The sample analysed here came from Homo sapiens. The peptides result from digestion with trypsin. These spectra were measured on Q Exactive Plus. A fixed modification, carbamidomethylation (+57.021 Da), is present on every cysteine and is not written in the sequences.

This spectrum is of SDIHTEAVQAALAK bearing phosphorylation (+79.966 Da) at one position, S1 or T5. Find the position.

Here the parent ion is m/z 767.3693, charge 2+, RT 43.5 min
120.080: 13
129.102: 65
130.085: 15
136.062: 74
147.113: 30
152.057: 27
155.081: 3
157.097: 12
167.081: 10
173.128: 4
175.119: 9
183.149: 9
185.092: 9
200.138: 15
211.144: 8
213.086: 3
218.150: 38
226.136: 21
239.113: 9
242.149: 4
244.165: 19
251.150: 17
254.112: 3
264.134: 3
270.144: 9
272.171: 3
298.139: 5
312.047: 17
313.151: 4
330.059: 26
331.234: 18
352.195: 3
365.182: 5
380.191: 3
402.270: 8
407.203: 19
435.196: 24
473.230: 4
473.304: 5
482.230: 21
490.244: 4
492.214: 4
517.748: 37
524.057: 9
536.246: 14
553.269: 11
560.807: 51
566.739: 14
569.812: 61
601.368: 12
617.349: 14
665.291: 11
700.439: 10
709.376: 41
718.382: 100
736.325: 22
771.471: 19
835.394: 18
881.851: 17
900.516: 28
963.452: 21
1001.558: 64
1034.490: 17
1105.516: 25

Modification at S1 explains y11++ at 569.812 and y10+ at 1001.558; modification at T5 does not. With the modification at S1, the peptide reads S[Phospho]DIHTEAVQAALAK.

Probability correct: 0.99
Fragment assignments:
129.102 y1-H2O+
130.085 y1-NH3+
147.113 y1+
200.138 y2-H2O+
218.150 y2+
239.113 int(HT)
251.150 int(IH)
298.139 b3-H3PO4+
331.234 y3+
352.195 int(IHT)
402.270 y4+
435.196 b4-H3PO4+
473.304 y5+
482.230 b9-H3PO4++
517.748 b10-H3PO4++
536.246 b5-H3PO4+
553.269 b11-H3PO4++
560.807 y11-H2O++
566.739 b10++
569.812 y11++
601.368 y6+
617.349 y12-H2O++
665.291 b6-H3PO4+
700.439 y7+
718.382 parent-H3PO4++
736.325 b7-H3PO4+
771.471 y8+
835.394 b8-H3PO4+
900.516 y9+
963.452 b9-H3PO4+
1001.558 y10+
1034.490 b10-H3PO4+
1105.516 b11-H3PO4+